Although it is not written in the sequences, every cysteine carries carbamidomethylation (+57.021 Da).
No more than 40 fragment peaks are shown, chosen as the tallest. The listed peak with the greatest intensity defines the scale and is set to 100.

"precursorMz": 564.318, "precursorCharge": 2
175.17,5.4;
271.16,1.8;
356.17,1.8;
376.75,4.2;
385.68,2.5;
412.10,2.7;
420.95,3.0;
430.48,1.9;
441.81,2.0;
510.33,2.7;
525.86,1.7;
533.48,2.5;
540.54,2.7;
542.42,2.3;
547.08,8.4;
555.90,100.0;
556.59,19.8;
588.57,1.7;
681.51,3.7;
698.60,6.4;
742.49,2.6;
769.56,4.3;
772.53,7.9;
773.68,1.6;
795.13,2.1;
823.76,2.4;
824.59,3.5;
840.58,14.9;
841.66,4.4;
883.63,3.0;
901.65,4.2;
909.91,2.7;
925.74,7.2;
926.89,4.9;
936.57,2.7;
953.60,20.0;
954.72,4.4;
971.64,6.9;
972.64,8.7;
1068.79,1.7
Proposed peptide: RAQAE(+14.02)QAALR
Certainty: likely
Not ruled out: none
Neutral mass: 1126.621 Da
Fragment ions:
175.17 y1
430.48 y4
542.42 a5
681.51 b6-NH3
698.60 b6
769.56 b7
772.53 y7
773.68 y7 isotope
840.58 b8
841.66 b8 isotope
883.63 y8-NH3
936.57 b9-NH3
953.60 b9
971.64 y9

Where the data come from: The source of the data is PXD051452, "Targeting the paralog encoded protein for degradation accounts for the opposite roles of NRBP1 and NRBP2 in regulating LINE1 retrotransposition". The sample was sourced from Homo sapiens. The protease used was trypsin. Low-resolution MS/MS; allow 0.5 m/z on fragment masses.